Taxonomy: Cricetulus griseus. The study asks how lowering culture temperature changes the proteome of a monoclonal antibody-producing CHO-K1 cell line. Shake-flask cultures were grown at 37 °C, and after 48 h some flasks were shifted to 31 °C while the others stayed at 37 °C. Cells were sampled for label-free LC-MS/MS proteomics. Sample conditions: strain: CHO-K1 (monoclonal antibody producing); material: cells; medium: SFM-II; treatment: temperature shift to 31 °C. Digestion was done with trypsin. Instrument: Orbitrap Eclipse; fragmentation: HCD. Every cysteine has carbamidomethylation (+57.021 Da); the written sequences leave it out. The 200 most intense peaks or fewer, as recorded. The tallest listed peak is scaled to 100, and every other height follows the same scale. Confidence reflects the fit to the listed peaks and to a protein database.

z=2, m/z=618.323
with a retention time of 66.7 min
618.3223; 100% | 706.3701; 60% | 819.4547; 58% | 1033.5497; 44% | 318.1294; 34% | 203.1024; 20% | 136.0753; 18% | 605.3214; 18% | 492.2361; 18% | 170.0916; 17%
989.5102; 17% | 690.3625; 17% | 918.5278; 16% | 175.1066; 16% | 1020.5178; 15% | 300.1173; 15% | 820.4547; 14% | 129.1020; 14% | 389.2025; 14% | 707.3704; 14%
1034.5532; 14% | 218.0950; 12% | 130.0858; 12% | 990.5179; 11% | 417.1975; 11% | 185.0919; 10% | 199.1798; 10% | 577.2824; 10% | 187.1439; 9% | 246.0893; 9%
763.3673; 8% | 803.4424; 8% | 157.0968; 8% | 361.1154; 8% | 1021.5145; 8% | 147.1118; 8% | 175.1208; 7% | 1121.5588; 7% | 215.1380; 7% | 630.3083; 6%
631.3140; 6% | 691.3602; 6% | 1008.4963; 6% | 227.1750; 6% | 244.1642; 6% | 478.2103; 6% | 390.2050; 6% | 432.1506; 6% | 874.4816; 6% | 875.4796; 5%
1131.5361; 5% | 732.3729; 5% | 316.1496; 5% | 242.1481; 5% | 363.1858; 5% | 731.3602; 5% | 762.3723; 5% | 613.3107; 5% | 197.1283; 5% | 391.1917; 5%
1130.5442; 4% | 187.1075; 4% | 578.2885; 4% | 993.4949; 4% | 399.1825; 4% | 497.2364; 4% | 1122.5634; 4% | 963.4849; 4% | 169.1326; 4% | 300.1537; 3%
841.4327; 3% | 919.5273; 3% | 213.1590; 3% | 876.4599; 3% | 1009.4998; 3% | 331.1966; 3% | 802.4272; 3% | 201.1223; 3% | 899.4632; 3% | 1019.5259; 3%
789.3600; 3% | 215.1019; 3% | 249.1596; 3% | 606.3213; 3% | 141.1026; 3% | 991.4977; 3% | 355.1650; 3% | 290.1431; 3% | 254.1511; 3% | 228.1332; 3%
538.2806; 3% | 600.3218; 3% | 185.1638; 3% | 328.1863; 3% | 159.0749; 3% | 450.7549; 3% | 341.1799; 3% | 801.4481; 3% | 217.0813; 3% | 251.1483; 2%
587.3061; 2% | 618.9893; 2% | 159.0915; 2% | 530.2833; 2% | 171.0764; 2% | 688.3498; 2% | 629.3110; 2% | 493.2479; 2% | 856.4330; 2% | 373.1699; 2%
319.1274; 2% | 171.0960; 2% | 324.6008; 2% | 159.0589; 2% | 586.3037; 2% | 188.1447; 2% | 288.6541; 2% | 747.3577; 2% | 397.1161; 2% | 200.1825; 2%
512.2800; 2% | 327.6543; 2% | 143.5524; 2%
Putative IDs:
- TTDVLTITTDR, confident, 99%
Mods: none | Chemical formula: C51H90N14O21 | Monoisotopic mass: 1234.6405 Da | Explained intensity: 56% | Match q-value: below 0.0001 | Precursor neutral mass: 1234.631 Da
Ions assigned:
| m/z | ion |
|---|---|
| 618.3223 | precursor 2+ |
| 706.3701 | y6 |
| 819.4547 | y7 |
| 1033.5497 | y9 |
| 318.1294 | b3 |
| 203.1024 | b2 |
| 605.3214 | y5 |
| 492.2361 | y4 |
| 918.5278 | y8 |
| 175.1066 | a2 |
| 300.1173 | b3-H2O |
| 820.4547 | y7 iso1 |
| 389.2025 | a4 |
| 707.3704 | y6 iso1 |
| 1034.5532 | y9 iso1 |
| 417.1975 | b4 |
| 185.0919 | b2-H2O |
| 187.1439 | int. LT-CO |
| 175.1208 | y1 |
| 215.1380 | int. LT |
| 390.2050 | a4 iso1 |
| 316.1496 | int. TDV |
| 613.3107 | b6-H2O |
| 197.1283 | int. LT-H2O |
| 391.1917 | y3 |
| 187.1075 | int. DV-CO |
| 399.1825 | b4-H2O |
| 919.5273 | y8 iso1 |
| 213.1590 | int. VL |
| 802.4272 | y7-NH3 |
| 215.1019 | int. DV |
| 606.3213 | y5 iso1 |
| 290.1431 | y2 |
| 185.1638 | int. VL-CO |
| 328.1863 | int. DVL |
| 450.7549 | y8-H2O 2+ |
| 801.4481 | y7-H2O |
| 217.0813 | int. TD |
| 587.3061 | y5-H2O |
| 530.2833 | b5 |